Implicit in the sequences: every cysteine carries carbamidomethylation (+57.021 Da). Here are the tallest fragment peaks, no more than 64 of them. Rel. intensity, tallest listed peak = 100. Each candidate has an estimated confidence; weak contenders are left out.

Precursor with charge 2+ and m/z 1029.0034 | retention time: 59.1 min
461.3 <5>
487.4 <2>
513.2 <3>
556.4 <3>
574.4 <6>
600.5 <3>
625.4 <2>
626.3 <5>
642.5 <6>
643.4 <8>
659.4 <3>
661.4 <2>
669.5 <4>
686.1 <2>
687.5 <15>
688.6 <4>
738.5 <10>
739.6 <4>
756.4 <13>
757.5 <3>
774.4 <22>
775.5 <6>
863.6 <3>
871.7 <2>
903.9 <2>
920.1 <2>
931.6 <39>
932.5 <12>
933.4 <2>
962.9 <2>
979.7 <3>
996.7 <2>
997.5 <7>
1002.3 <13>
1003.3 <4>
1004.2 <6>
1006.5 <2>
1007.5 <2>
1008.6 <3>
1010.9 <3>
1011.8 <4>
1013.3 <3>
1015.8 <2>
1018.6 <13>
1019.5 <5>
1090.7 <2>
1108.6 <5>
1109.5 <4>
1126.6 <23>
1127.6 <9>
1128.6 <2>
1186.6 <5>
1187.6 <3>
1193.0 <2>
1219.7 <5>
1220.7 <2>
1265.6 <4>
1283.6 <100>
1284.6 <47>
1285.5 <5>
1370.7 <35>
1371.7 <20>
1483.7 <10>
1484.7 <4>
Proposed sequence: SPFEIISPPASPPEM[Oxidation]TGQR
Reliability: 0.90
Competing matches: none in contention
Error: -0.6 ppm
Matched intensity: 76%
Bonds covered: 7 of 18
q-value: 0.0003
Protein match: Microtubule-associated protein 1A (Map1a, Q9QYR6)
Protein positions: 1762-1780
Measured neutral mass: 2055.992 Da
Stretches of unproven order: S1-F3, E4-I5, P9-A10, P12-R19
Fragment annotation:
ion	m/z
b5-H2O	556.4
b5	574.4
y12 2+	642.5
a6	659.4
b6-H2O	669.5
b6	687.5
b6 iso1	688.6
b7-H2O	756.4
b7-H2O iso1	757.5
b7	774.4
b7 iso1	775.5
y16 2+	863.6
y8	931.6
y8 iso1	932.5
y9	1018.6
y9 iso1	1019.5
b11-H2O	1108.6
b11-H2O iso1	1109.5
b11	1126.6
b11 iso1	1127.6
y11	1186.6
y11 iso1	1187.6
y12-H2O	1265.6
y12	1283.6
y12 iso1	1284.6
y13	1370.7
y13 iso1	1371.7
y14	1483.7
y14 iso1	1484.7

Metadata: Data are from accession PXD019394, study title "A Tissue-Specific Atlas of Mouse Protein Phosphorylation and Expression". Taxon: Mus musculus. Recorded for this sample: run type: fraction series; material: brain; extract: whole proteome, in-gel tryptic digest; fraction: 1. Protease for the digest: trypsin. Acquisition details: instrument LTQ Orbitrap, fragmentation CID. MS2 resolution: low (0.5 m/z tolerance).